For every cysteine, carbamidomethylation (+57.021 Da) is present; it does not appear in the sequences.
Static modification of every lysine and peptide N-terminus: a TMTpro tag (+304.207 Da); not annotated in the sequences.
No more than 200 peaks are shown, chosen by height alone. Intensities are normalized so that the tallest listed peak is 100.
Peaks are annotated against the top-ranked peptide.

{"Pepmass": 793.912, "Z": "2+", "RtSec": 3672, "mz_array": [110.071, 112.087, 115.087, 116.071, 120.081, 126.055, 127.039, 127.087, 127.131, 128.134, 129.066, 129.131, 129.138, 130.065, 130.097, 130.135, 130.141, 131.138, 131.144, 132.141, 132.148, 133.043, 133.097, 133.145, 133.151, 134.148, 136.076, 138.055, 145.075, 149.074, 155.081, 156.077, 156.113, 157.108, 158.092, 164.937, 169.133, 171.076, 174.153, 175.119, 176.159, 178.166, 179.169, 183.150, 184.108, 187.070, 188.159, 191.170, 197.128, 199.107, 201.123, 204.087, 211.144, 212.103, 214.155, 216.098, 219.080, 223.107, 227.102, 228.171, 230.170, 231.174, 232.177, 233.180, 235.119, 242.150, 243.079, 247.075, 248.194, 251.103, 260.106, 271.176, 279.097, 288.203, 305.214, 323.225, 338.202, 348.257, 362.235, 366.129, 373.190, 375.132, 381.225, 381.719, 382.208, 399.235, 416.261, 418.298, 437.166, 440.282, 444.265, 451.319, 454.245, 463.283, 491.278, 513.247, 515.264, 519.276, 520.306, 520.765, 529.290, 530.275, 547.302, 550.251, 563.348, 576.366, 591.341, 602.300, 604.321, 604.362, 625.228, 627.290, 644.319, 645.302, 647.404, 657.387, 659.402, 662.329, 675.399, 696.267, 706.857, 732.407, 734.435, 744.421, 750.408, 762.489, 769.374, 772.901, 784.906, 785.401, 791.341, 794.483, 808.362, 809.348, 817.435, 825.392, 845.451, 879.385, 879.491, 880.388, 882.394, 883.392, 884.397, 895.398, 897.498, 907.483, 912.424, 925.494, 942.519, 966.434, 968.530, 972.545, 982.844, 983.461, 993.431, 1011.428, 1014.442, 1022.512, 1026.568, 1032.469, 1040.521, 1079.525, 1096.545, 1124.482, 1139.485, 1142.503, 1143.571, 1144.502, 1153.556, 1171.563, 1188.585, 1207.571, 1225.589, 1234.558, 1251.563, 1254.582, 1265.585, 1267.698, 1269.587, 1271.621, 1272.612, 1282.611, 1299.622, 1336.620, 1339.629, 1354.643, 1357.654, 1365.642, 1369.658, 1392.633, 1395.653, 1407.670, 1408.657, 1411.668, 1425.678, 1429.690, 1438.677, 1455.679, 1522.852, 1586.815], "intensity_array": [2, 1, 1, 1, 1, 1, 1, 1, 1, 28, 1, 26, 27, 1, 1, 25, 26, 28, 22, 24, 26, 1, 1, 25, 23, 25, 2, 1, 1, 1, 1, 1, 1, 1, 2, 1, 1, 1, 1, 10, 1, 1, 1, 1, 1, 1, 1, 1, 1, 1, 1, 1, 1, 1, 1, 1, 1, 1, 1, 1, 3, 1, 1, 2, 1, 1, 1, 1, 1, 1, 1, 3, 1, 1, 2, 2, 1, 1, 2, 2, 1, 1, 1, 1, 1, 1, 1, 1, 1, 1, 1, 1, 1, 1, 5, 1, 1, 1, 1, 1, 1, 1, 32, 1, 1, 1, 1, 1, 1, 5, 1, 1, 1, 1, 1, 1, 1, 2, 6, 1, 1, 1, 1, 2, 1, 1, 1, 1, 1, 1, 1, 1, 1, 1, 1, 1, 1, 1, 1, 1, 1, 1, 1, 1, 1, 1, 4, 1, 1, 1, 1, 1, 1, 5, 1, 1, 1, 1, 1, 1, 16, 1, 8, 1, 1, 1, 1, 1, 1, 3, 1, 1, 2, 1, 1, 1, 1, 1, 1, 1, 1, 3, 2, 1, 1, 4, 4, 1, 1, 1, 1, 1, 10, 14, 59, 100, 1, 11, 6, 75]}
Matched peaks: 175.119 y1; 288.203 y2; 416.261 y3; 547.302 y4; 662.329 y5; 825.392 y6; 912.424 y7; 983.461 y8; 1096.545 y9; 1225.589 y10; 362.235 b1; 491.278 b2; 604.362 b3; 675.399 b4; 925.494 b6; 1040.521 b7; 1171.563 b8; 1299.622 b9; 157.108 y1-H2O; 158.092 y1-NH3; 271.176 y2-NH3; 399.235 y3-NH3; 529.290 y4-H2O; 530.275 y4-NH3; 644.319 y5-H2O; 645.302 y5-NH3; 808.362 y6-NH3; 895.398 y7-NH3; 966.434 y8-NH3; 1079.525 y9-NH3; 1207.571 y10-H2O; 657.387 b4-H2O; 744.421 b5-H2O; 907.483 b6-H2O; 1022.512 b7-H2O; 1153.556 b8-H2O; 463.283 a2; 576.366 a3; 647.404 a4; 897.498 a6; 1143.571 a8; 1271.621 a9; 784.906 p-H2O++; 1586.815 p; 366.129 int. SYD; 373.190 int. MQL; 375.132 int. DMQ; 437.166 int. ASYD; 112.087 imm(R-NH3); 136.076 imm(Y); 305.214 cleaved tag; 127.131 reporter; 128.134 reporter; 129.131 reporter; 129.138 reporter; 130.135 reporter; 130.141 reporter; 131.138 reporter; 131.144 reporter; 132.141 reporter; 132.148 reporter; 133.145 reporter; 133.151 reporter; 134.148 reporter; 785.401 p-H2O++ isotope
Possible peptides:
* GELASYDMQLR	99%
Modified residues: only the fixed ones; Bond coverage: 10 of 10; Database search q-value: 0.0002; Source protein: Isocitrate dehydrogenase [NAD] subunit beta, mitochondrial (Idh3B, Q68FX0); Residues: 123-133; Organism: Rattus norvegicus; Precursor neutral mass: 1585.809 Da

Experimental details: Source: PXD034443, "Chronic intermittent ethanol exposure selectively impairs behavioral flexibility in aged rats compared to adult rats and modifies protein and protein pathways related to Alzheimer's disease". The sample was sourced from Rattus norvegicus. Experimental condition: material: hippocampus; time: aged (70 weeks old at start); tmt mix: ethanol gavage and water gavage rats; fraction: 21. Cleavage enzyme: trypsin. Mass spectrometer: Q Exactive HF.